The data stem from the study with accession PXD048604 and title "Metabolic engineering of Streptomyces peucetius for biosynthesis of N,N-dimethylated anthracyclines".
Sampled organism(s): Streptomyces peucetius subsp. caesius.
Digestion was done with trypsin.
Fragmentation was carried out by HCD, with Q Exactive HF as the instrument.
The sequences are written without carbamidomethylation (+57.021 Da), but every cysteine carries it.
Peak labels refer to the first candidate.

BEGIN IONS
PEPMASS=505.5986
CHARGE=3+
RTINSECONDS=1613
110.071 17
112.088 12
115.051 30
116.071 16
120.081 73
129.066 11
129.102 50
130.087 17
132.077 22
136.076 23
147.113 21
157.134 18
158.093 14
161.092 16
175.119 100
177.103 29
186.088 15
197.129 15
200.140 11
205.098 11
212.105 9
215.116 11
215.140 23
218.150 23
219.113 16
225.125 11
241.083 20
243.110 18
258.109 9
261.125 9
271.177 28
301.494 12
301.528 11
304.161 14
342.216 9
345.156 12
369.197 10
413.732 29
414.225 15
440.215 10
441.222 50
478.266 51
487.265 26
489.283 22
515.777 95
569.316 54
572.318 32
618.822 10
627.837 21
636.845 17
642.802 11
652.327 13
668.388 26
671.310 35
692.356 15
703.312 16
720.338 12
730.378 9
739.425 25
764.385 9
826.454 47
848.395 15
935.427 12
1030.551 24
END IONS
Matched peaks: 175.12 y1; 304.16 y2; 441.22 y3; 569.32 y4; 668.39 y5; 739.43 y6; 826.45 y7; 413.73 y7^2+; 487.27 y8^2+; 1030.55 y9; 515.78 y9^2+; 572.32 y10^2+; 636.85 y11^2+; 115.05 b2; 243.11 b3; 158.09 y1-17; 478.27 y8-18^2+; 627.84 y11-18^2+; 692.36 y12-17^2+; 671.31 b7-18; 215.12 a3; 177.10 int GF-28; 186.09 int GQ; 205.10 int GF; 258.11 int QE; 110.07 imm H; 112.09 imm R-17; 120.08 imm F
Proposed peptides:
1. GGQELGFSAVKHER, probability 99%
Chemical formula: C65H103N21O21 | Precursor mass error: +6.7 ppm | Intensity explained: 61% | Bond coverage: 12 of 13 | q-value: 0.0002 | Measured neutral mass: 1513.774 Da | Residues whose order the peaks leave open: none